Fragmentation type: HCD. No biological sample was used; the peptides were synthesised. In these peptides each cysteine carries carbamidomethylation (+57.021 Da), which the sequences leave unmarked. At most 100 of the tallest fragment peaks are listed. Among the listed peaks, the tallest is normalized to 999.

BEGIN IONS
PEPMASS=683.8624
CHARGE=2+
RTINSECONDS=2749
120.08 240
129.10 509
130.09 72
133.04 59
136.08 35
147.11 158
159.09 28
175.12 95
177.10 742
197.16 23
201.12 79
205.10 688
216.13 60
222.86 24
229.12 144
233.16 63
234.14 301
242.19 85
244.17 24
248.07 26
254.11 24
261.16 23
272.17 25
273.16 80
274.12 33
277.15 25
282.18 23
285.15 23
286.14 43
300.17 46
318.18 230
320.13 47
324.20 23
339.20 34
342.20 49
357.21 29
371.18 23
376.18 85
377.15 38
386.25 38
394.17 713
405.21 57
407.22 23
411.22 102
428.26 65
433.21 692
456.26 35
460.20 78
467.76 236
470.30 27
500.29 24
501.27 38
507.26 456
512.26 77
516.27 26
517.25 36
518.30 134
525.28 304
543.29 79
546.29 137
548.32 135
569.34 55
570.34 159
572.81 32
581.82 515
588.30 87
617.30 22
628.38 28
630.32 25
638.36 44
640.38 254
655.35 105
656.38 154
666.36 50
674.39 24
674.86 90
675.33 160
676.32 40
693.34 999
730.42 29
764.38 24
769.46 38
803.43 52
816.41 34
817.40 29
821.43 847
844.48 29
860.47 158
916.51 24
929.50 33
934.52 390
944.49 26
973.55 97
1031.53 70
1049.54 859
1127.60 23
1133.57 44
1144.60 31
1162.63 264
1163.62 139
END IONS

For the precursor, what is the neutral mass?
1365.710 Da, found by subtracting 1.00728 from the m/z and multiplying the difference by 2.

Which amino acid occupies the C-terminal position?
Lysine, K.

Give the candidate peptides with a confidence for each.
GFIDIKWICSK
Chance of being right: 0.99

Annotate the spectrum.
{"y5": 693.34, "y8": 1049.54, "y6": 821.43, "a2": 177.10, "y3": 394.17, "b4": 433.21, "b2": 205.10, "y9^2": 581.82, "y1-H2O": 129.10, "y4": 507.26, "y7": 934.52, "y8^2": 525.28, "y2": 234.14, "y9": 1162.63, "imm F": 120.08, "y7^2": 467.76, "b3": 318.18, "y5-H2O": 675.33, "b7": 860.47, "y1": 147.11, "b6-H2O": 656.38, "int(ID)": 229.12, "b5": 546.29, "a5": 518.30, "y10^2": 655.35, "y6^2": 411.22, "b8": 973.55, "precursor-H2O^2": 674.86, "int(KWIC)": 588.30, "int(FID)": 376.18, "int(IK)": 242.19, "int(ID-CO)": 201.12, "int(DIKW)": 543.29, "int(WIC)": 460.20, "y1-NH3": 130.09, "y8-H2O": 1031.53, "int(IKW)": 428.26, "int(FI-CO)": 233.16, "y2-H2O": 216.13, "imm C(cam)": 133.04, "a4": 405.21, "y6-H2O": 803.43, "int(IDI)": 342.20, "b3-H2O": 300.17, "b9": 1133.57, "y5-NH3": 676.32, "y3-NH3": 377.15, "int(IC)": 274.12, "y9-H2O^2": 572.81, "int(DIK)": 357.21, "imm W": 159.09, "int(IDIK)": 470.30, "y8-H2O^2": 516.27, "int(CS)": 248.07, "y7-H2O": 916.51, "int(FI)": 261.16}

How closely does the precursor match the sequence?
Against the calculated m/z of 683.8630, the error is -0.9 ppm.

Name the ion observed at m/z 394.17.
m/z 394.17 is y3: the last 3 residues (CSK), charge 1+.

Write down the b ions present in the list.
b2, b3, b4, b5, b7, b8 and b9.